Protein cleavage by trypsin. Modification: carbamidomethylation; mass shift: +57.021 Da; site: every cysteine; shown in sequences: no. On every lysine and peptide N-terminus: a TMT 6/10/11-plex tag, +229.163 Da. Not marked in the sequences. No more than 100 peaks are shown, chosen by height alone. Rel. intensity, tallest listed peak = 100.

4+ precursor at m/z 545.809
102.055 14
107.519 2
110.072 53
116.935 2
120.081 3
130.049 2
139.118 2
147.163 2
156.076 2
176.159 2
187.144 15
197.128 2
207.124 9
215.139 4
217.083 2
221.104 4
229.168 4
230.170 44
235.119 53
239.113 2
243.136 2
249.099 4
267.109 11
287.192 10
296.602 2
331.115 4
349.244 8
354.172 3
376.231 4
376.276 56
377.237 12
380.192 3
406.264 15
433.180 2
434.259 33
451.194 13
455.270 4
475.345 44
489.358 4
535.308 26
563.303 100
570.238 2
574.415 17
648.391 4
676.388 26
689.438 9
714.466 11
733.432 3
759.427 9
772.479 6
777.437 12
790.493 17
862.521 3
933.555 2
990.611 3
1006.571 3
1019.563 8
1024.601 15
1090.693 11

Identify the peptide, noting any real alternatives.
* GFEITIEHPHTDVVK | 0.99

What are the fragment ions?
376.28 y1, 475.35 y2, 574.42 y3, 689.44 y4, 790.49 y5, 1024.60 y7, 287.19 b1, 434.26 b2, 563.30 b3, 676.39 b4, 777.44 b5, 1019.56 b7, 772.48 y5-H2O, 455.27 y6-H2O²⁺, 759.43 b5-H2O, 406.26 a2, 535.31 a3, 648.39 a4, 187.14 internal IT-CO, 197.13 internal IT-H2O, 207.12 internal HP-CO, 215.14 internal IT, 217.08 internal TD, 221.10 internal HT-H2O, 235.12 internal HP, 239.11 internal HT, 243.14 internal EI, 249.10 internal EH-H2O, 267.11 internal EH, 380.19 internal IEH, 451.19 internal PHTD, 102.06 imm. E, 110.07 imm. H, 120.08 imm. F, 230.17 intact tag

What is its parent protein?
Cyclin-T2 (CCNT2, O60583), residues 144 to 158.

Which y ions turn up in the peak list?
y1, y2, y3, y4, y5 and y7.

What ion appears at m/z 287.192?
What appears at m/z 287.192 is b1, namely the first residue (G), charge 1+.

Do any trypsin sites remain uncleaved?
Zero missed sites.